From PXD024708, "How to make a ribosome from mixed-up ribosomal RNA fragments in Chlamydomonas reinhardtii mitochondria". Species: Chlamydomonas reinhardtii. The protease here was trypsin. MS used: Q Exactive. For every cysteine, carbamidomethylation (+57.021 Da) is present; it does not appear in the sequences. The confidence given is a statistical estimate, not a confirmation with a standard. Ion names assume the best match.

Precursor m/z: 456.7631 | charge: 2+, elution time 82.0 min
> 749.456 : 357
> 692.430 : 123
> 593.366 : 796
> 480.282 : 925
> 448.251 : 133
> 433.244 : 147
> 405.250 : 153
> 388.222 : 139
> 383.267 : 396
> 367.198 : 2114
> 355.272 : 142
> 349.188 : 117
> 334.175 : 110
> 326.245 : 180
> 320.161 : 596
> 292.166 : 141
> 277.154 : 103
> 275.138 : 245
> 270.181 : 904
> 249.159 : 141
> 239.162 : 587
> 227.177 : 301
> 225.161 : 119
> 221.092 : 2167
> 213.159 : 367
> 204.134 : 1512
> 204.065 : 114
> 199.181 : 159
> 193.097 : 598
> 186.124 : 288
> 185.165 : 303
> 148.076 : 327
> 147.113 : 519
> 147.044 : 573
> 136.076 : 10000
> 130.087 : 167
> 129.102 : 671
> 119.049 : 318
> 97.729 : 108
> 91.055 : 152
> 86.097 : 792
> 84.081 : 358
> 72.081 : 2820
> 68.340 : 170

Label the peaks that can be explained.
y1 +K at 147.113, y2 +G at 204.134, y3 +Y at 367.198, y4 +L at 480.282, y5 +L at 593.366, y6 +V at 692.430, y7 +G at 749.456, b2 +YG at 221.092, b3 +V at 320.161, b4 +L at 433.244, y1-H2O at 129.102, y1-NH3 at 130.087, y2-H2O at 186.124, y3-H2O at 349.188, a2 at 193.097, a3 at 292.166, a4 at 405.250, parent-NH3^2 at 448.251, internal-VL-CO at 185.165, internal-LL-CO at 199.181, internal-VL at 213.159, internal-LL at 227.177, internal-LY-CO at 249.159, internal-GVL at 270.181, internal-LY at 277.154, internal-VLL at 326.245, internal-LYG at 334.175, internal-GVLL at 383.267, V immonium at 72.081, K-NH3 immonium at 84.081, L/I immonium at 86.097, Y immonium at 136.076

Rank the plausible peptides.
YGVLLYGK
ID confidence: confident

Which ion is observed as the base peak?
m/z 136.076 corresponds to Y immonium, i.e. the immonium ion of tyrosine.

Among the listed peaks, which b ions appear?
b2, b3 and b4.

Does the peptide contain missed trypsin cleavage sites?
None.